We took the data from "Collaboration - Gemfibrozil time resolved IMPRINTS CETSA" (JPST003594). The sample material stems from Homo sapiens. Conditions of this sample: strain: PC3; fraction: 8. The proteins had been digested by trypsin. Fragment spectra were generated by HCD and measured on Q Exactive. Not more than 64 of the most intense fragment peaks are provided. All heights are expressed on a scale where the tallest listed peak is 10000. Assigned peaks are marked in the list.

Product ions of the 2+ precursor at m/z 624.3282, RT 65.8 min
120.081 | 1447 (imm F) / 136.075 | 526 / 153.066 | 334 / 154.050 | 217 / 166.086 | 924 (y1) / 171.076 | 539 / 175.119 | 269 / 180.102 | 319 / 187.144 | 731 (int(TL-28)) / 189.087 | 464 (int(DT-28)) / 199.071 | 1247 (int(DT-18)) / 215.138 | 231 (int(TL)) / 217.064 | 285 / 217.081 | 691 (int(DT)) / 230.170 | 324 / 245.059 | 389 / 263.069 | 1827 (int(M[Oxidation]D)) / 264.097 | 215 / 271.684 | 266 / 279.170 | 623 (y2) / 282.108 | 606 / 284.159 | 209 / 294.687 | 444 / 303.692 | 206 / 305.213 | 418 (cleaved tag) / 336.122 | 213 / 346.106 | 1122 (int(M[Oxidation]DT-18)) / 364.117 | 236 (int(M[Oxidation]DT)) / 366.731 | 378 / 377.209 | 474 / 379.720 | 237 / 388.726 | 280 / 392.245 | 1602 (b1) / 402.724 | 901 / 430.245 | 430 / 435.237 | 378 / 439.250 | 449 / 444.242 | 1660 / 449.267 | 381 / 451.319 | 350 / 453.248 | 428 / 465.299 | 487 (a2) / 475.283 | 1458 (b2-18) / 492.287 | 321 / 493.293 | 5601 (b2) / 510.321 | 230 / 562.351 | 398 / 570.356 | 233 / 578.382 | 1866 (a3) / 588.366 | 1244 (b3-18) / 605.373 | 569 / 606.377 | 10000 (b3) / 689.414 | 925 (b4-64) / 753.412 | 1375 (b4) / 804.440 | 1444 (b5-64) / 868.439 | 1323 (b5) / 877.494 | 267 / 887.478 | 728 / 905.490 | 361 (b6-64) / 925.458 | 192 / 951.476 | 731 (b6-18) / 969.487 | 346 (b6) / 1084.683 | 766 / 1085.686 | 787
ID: [TMTpro]-STLM[Oxidation]DTLF (99%)
Modifications: a TMTpro tag on the N-terminus and oxidation on M4
Formula: C49[13C]7H91N9[15N]2O18S
Bonds covered: 7 of 7
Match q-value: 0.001
Peptide ends: one end was not made by the enzyme
Residues the ladder does not order: none